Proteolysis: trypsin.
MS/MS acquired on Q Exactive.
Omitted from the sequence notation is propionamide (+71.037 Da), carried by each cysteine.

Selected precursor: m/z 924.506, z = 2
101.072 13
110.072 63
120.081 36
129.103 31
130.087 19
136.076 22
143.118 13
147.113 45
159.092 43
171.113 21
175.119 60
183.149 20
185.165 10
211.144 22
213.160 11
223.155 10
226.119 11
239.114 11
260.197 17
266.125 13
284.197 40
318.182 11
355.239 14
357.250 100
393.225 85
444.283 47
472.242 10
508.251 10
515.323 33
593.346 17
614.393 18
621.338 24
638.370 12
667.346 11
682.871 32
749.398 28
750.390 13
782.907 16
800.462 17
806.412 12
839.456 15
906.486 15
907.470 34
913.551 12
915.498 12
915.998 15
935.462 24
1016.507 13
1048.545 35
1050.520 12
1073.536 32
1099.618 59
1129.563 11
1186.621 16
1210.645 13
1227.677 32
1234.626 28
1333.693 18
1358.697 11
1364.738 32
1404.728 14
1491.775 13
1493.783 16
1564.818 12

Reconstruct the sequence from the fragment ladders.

The precursor at m/z 924.506 with charge 2+ has a neutral mass of 1846.997 Da.

y series (read from the C-terminus; start 19.018, water plus a proton):
y1 147.113: +128.095 = K
y2 260.197: +113.084 = L/I
y3 357.250: +97.053 = P
y4 444.283: +87.033 = S
y5 515.323: +71.040 = A
y6 614.393: +99.070 = V
y7 800.462: +186.069 = W
y8 913.551: +113.089 = L/I
y? 1099.618: +186.067 = tentatively W, or A + D, or E + G, order unknown
y? 1227.677: +128.059 = Q
y? 1364.738: +137.061 = H
y? 1493.783: +129.045 = E
y? 1564.818: +71.035 = A
What is left from the last y ion to MH+: 283.19 = a stretch that the mass alone does not identify

We read the b series from the N-terminus, starting from a proton (1.007):
b2 171.113: +170.106 = tentatively A + V, or G + L/I, order unknown
b3 284.197: +113.084 = L/I
b4 355.239: +71.042 = A
b6 621.338: +266.099 = tentatively E + H, order unknown
b7 749.398: +128.060 = Q
b8 806.412: +57.014 = G
b9 935.462: +129.050 = E
b10 1048.545: +113.083 = L/I
b11 1234.626: +186.081 = W
b12 1333.693: +99.067 = V
b13 1404.728: +71.035 = A
b14 1491.775: +87.047 = S
MH+ less water exceeds the last b ion by 338.22, corresponding to a stretch that the mass alone does not identify

That gives [170.106]LAEHQGELWVASPLK; these steps do not settle the rest. Any L could be I.

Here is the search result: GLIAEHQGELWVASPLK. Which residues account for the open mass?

Gap 170.106 -> GL (170.106)
Its calculated mass is 1846.994 Da, and the precursor gives 1846.997.

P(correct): 0.99
Fragment annotation: y1 (147.113) | y2 (260.197) | y3 (357.250) | y4 (444.283) | y5 (515.323) | y6 (614.393) | y7 (800.462) | y8 (913.551) | y10 (1099.618) | y11 (1227.677) | y12 (1364.738) | y12^2 (682.871) | y13 (1493.783) | y14 (1564.818) | y14^2 (782.907) | y15^2 (839.456) | b2 (171.113) | b3 (284.197) | b4 (355.239) | b6 (621.338) | b7 (749.398) | b8 (806.412) | b9 (935.462) | b10 (1048.545) | b11 (1234.626) | b12 (1333.693) | b12^2 (667.346) | b13 (1404.728) | b14 (1491.775) | y1-H2O (129.103) | y1-NH3 (130.087) | y11-NH3 (1210.645) | a2 (143.118) | a6 (593.346) | a9 (907.470) | prec-H2O^2 (915.498) | prec-NH3^2 (915.998) | int(PL-CO) (183.149) | int(PL) (211.144) | int(HQ) (266.125) | immonium Q (101.072) | immonium H (110.072) | immonium W (159.092)